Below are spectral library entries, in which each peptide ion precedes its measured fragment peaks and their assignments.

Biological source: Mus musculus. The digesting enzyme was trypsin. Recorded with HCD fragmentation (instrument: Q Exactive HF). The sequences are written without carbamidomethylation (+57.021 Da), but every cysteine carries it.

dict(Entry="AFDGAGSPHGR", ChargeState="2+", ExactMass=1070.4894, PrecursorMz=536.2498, peak_list={120.081: (1000, "Imm-F"), 129.102: 172, 130.086: 71, 147.112: 80, 149.074: 51, 167.055: 77, 173.055: (58, "int DG"), 175.119: (116, "y1"), 191.117: (830, "a2"), 217.133: 39, 219.112: (201, "b2"), 225.097: 63, 232.140: (115, "y2"), 233.629: 44, 244.093: (103, "int DGA"), 245.126: 46, 263.102: (124, "int FD"), 299.061: 268, 315.128: 51, 320.124: (85, "int FDG"), 334.138: (57, "b3"), 344.976: 41, 345.157: 38, 369.199: (49, "y3"), 369.684: (59, "y8++"), 391.160: (41, "b4"), 415.033: 59, 427.199: (49, "y9++"), 449.223: (54, "y4-NH3"), 466.251: (373, "y4"), 553.283: (117, "y5"), 610.304: (529, "y6"), 669.329: 62, 681.340: (135, "y7"), 721.338: (39, "y8-NH3"), 738.362: (562, "y8"), 756.363: 69, 835.382: (65, "y9-H2O"), 836.370: (54, "y9-NH3"), 853.388: (697, "y9")})
Probability correct: 99%

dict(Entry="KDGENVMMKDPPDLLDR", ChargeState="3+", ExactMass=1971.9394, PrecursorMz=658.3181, peak_list={120.081: 311, 129.102: 804, 130.086: 85, 136.075: 234, 147.112: 116, 173.092: 125, 175.118: (436, "y1"), 185.091: (95, "int DP-CO"), 213.086: (81, "int DP"), 226.118: (80, "b2-H2O"), 244.129: (69, "b2"), 288.133: 76, 302.133: 111, 304.160: 85, 317.191: 150, 364.698: (131, "y6++"), 375.168: (63, "int MKD"), 413.225: (344, "y7++"), 489.244: 62, 515.206: 68, 516.312: (223, "y4"), 560.276: 75, 574.754: (62, "b10++"), 626.274: (78, "b6-NH3"), 631.339: (131, "y5"), 643.305: (129, "b6"), 651.339: 76, 673.356: 78, 728.391: (415, "y6"), 774.343: (107, "b7"), 779.331: 112, 802.403: 81, 825.443: (1000, "y7"), 880.378: 196, 905.383: (118, "b8"), 915.485: 86, 940.473: (67, "y8"), 960.534: 62, 1011.418: 94, 1075.560: 125})
Probability correct: 99%

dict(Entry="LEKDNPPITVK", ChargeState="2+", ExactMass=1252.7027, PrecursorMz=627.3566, peak_list={120.081: 72, 129.102: (1000, "y1-H2O"), 130.086: (223, "y1-NH3"), 136.075: 80, 147.113: (398, "y1"), 157.133: 137, 167.093: 97, 173.128: (96, "int TV-CO"), 175.119: 281, 185.128: 109, 201.123: (200, "int TV"), 215.138: (249, "a2"), 226.119: 72, 229.118: 69, 240.134: 149, 243.132: (93, "b2"), 246.181: (128, "y2"), 248.159: 79, 263.138: 83, 337.196: 154, 347.229: (182, "y3"), 365.192: 197, 368.231: 76, 451.234: 79, 486.257: (77, "b4"), 506.297: (193, "y9++"), 557.364: (131, "y5"), 600.298: (80, "b5"), 654.416: (618, "y6"), 740.298: 170, 768.462: (175, "y7"), 868.356: 75, 883.484: (231, "y8"), 911.463: 100, 955.389: 131, 977.502: 86, 1011.583: (135, "y9"), 1053.527: 76, 1069.434: 167, 1140.515: 126})
Probability correct: 99%

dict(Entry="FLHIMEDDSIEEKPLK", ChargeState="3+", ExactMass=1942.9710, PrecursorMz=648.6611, peak_list={120.081: (1000, "Imm-F"), 129.102: (803, "y1-H2O"), 130.086: (383, "y1-NH3"), 136.075: 574, 147.112: (505, "y1"), 173.128: (814, "int SI-CO"), 175.119: 463, 183.149: (190, "int PL-CO"), 201.123: (239, "int SI"), 211.143: (162, "int PL"), 217.135: 138, 223.155: (280, "int LH-CO"), 232.140: 444, 233.164: (319, "a2"), 240.133: (192, "int EK-H2O"), 249.159: 130, 251.149: (349, "int LH"), 258.144: (131, "int EK"), 260.196: (138, "y2"), 262.116: 187, 347.165: 178, 348.154: 222, 357.248: (901, "y3"), 380.206: (128, "b3-H2O"), 398.217: (783, "b3"), 485.341: (229, "y4"), 511.302: (250, "b4"), 614.386: (183, "y5"), 718.333: 334, 725.415: (186, "y6-H2O"), 743.427: (646, "y6"), 817.401: 336, 930.489: 167, 934.428: 138, 1001.439: (180, "b8"), 1035.490: 160, 1070.458: (179, "b9-H2O"), 1088.471: (229, "b9"), 1093.551: 155, 1094.533: 141})
Probability correct: 99%

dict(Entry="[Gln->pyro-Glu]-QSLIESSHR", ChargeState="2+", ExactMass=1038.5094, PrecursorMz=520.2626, peak_list={120.081: 117, 129.066: 199, 129.102: 453, 130.086: 203, 131.118: 194, 136.076: 334, 145.097: 516, 147.113: 294, 158.092: (125, "y1-NH3"), 159.091: 114, 173.092: 167, 175.119: (704, "y1"), 181.060: (318, "b2-H2O"), 199.071: (346, "b2"), 213.086: 137, 240.097: 296, 242.149: 423, 257.124: 131, 299.063: 141, 303.178: 166, 318.122: 260, 331.198: 154, 351.129: 125, 373.187: 116, 397.248: 124, 399.210: (145, "y3"), 414.208: 118, 431.236: 284, 484.288: 118, 486.242: (557, "y4"), 541.333: 1000, 544.320: 351, 554.305: 187, 583.353: 137, 597.270: (156, "y5-H2O"), 615.284: (868, "y5"), 672.380: 210, 695.445: 126, 728.366: (237, "y6"), 868.485: 241})
Probability correct: 99%

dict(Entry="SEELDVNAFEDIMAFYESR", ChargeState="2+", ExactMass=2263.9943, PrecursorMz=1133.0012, peak_list={120.081: (524, "Imm-F"), 129.102: 140, 136.075: (155, "Imm-Y"), 175.118: (470, "y1"), 189.086: (175, "a2"), 200.139: 1000, 201.122: (150, "int LD-CO"), 217.081: (838, "b2"), 228.133: 531, 229.118: (147, "int LD"), 245.075: (150, "int ED"), 262.151: (290, "y2"), 304.991: 147, 328.112: (171, "b3-H2O"), 346.123: (724, "b3"), 358.160: (147, "int ELD"), 444.255: 122, 458.307: 273, 459.206: (106, "b4"), 554.252: (269, "y4"), 556.224: (146, "b5-H2O"), 574.229: (154, "b5"), 701.316: (296, "y5"), 772.367: (317, "y6"), 815.461: 145, 903.405: (309, "y7"), 1016.480: (304, "y8"), 1073.542: 360, 1172.609: 357, 1173.630: 241, 1260.551: (172, "y10"), 1399.746: 578, 1400.729: 504, 1407.613: (535, "y11"), 1478.646: (393, "y12"), 1479.671: 144, 1592.688: (275, "y13"), 1593.689: (377, "y13 13C"), 1806.820: (108, "y15"), 1996.847: 121})
Probability correct: 99%